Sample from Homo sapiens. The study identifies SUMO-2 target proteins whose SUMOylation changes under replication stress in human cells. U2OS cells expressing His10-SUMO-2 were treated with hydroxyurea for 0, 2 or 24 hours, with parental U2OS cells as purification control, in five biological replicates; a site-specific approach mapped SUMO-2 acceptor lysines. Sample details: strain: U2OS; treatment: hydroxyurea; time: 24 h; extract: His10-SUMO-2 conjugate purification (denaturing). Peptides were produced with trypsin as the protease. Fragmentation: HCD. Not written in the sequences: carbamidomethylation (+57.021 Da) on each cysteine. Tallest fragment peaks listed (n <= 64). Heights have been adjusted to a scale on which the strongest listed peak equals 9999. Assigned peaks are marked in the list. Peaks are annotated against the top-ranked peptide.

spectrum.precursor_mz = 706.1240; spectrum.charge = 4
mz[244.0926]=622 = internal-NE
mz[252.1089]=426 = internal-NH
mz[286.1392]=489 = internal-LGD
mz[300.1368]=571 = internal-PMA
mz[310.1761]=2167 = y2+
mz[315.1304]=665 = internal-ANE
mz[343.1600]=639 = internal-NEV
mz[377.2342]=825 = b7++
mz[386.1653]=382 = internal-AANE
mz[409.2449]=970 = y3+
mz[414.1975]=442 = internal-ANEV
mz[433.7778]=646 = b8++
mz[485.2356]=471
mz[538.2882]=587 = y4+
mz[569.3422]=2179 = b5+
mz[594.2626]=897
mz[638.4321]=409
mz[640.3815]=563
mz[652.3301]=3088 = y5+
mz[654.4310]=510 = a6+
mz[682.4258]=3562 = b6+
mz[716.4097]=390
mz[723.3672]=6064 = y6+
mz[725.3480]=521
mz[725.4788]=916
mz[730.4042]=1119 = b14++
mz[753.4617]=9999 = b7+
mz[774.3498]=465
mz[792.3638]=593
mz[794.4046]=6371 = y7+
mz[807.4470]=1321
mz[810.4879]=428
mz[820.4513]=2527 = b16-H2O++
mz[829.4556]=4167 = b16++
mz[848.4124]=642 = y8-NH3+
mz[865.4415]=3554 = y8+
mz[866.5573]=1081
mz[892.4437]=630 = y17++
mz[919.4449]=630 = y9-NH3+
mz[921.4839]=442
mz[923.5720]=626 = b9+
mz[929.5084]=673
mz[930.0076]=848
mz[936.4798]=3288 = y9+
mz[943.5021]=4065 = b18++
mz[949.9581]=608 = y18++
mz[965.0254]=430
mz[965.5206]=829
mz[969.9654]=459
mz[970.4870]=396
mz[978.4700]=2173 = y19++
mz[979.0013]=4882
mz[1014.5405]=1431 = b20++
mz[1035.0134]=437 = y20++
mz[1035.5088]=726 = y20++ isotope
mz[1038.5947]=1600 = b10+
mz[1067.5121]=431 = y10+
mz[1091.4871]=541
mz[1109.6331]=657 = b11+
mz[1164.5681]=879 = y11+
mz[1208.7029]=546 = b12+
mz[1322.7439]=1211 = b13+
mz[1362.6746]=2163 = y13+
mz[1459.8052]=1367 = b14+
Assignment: DLRLAIALGDAVNHPTPMAAAANEVYK
Probability correct: 99%
Runners-up: n/a
Theoretical neutral mass: 2820.4592 Da; Error: +2.7 ppm; Explained intensity: 81%; Protein: Cytokine-like nuclear factor N-PAC (GLYR1, Q49A26); Residues: 506-532; Protein's organism: Homo sapiens; Precursor neutral mass: 2820.467 Da; Stretches of unproven order: D1-A5, P15-T16, Y26-K27